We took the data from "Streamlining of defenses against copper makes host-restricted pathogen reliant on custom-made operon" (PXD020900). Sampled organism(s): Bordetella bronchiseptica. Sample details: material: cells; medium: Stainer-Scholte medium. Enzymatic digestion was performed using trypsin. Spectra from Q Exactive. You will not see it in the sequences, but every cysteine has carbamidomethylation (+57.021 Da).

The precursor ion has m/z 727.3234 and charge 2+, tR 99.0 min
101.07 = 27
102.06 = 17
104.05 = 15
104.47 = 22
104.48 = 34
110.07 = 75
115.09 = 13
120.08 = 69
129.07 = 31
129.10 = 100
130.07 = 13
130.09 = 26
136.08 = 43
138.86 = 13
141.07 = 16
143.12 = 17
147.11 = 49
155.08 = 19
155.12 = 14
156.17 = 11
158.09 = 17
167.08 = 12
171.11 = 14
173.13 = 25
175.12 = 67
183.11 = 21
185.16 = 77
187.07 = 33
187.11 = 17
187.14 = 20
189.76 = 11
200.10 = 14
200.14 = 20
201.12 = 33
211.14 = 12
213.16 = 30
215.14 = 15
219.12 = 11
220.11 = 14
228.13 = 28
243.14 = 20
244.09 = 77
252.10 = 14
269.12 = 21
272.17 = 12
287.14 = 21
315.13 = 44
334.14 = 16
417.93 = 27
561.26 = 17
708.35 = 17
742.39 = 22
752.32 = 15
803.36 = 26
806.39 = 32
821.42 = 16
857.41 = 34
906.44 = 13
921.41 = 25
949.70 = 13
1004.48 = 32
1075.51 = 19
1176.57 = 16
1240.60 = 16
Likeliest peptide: ADGAAFDAGM(+15.99)GGIER (confidence 90%)
Molecular formula: C59H92N18O23S
Intensity explained: 32%
Cleavages seen: 5 of 14
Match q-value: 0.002
From protein: Cell division protein ZipA (L490_3584, A0ABR4RJH0)
Species: Bordetella bronchiseptica
Precursor neutral mass: 1452.632 Da
Order not fixed by the main ion series: A1-D2, A5-F6, D7-E14
Annotation:
imm(E) 102.06
imm(M) 104.05
imm(F) 120.08
y(1)-NH3 158.09
y(1) 175.12
b(2) 187.07
int. GAA 200.10
int. GGI 228.13
b(3) 244.09
y(2)-NH3 287.14
b(4) 315.13
int. AFD 334.14
y(8)-CH4SO 742.39
y(9)-CH4SO 857.41
y(9) 921.41
y(10)-CH4SO 1004.48